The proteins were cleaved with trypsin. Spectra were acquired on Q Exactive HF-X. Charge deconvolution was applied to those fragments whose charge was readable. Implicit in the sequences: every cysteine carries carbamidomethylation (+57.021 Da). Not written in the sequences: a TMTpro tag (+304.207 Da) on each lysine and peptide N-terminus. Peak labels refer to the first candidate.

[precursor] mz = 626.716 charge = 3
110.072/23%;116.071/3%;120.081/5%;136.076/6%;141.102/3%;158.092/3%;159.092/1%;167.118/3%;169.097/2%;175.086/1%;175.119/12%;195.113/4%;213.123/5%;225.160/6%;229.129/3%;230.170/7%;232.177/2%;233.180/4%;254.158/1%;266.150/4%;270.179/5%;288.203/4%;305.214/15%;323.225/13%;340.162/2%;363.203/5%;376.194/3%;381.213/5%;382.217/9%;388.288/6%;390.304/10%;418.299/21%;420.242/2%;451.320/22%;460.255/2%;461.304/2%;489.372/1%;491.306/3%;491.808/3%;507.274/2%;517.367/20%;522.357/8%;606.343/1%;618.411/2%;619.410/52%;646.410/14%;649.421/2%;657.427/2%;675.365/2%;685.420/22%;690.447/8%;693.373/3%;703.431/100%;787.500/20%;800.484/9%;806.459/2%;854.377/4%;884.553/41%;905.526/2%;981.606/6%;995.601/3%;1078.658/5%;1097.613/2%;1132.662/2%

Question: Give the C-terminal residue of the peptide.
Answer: K, lysine.

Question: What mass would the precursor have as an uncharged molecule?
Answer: 1877.126 Da, i.e. (m/z − 1.00728) × 3.

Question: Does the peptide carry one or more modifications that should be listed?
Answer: No, none to report.

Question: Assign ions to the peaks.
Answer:
451.320	y1
522.357	y2
619.410	y3
690.447	y4
787.500	y5
884.553	y6
981.606	y7
491.306	y7^2
1078.658	y8
418.299	b1
517.367	b2
646.410	b3
703.431	b4
800.484	b5
685.420	b4-H2O
390.304	a1
489.372	a2
618.411	a3
141.102	int PA-CO
167.118	int PP-CO
169.097	int PA
195.113	int PP
266.150	int PPA
363.203	int PPPA
460.255	int PPPPA
305.214	whole tag
491.808	y7^2+i

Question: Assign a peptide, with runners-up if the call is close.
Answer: LVEGPPPPPAPAK - confident

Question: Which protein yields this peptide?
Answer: Large ribosomal subunit protein uL22m (MRPL22, A0A9F2N373), residues 178 to 190.

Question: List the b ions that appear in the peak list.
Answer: b1, b2, b3, b4 and b5.